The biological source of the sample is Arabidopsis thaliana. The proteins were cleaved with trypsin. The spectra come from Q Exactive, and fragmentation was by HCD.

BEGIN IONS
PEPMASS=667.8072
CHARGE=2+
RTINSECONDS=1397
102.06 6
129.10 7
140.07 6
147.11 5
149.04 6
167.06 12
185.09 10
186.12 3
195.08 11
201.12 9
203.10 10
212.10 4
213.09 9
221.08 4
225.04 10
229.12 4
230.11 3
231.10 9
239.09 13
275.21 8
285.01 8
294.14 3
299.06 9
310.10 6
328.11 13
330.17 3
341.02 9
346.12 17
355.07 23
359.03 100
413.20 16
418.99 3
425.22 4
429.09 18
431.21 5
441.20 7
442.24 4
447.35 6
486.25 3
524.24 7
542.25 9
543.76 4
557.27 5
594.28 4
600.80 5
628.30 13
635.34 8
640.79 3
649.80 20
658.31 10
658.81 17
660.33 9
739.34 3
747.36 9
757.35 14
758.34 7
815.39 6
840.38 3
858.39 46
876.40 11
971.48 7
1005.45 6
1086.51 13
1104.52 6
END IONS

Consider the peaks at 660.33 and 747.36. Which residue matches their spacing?
That is a gap of 87.03, so it matches serine (S) (residue mass 87.03).

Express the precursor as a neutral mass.
1333.600 Da, found by subtracting 1.00728 from the m/z and multiplying the difference by 2.

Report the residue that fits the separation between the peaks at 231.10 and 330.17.
Delta = 99.07; match: valine (V) (residue mass 99.07).

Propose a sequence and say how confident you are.
Q(+0.98)TVEESPNSNTK, 98%

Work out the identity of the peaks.
y8-H2O (858.39); internal EES (346.12); parent-H2O 2+ (658.81); internal EES-H2O (328.11); y10-H2O (1086.51); y8 (876.40); a2 (203.10); b2-H2O (213.09); b2 (231.10); y6 (660.33); y7 (747.36); y1-H2O (129.10); b4-H2O (441.20); a1 (102.06); y10 (1104.52); y9 (1005.45); y1 (147.11); y10-H2O 2+ (543.76); y11-H2O 2+ (594.28); b3 (330.17)

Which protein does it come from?
Sister chromatid cohesion protein PDS5 homolog C (PDS5C, Q8GUP3), residues 582 to 593; number of other genes with the same peptide: 1.

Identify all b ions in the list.
b2 and b3.

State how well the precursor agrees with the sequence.
The computed m/z is 667.8072; the error is therefore +0.1 ppm.

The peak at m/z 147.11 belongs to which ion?
The ion y1 gives the peak at m/z 147.11; it corresponds to the last residue (K), charge 1+.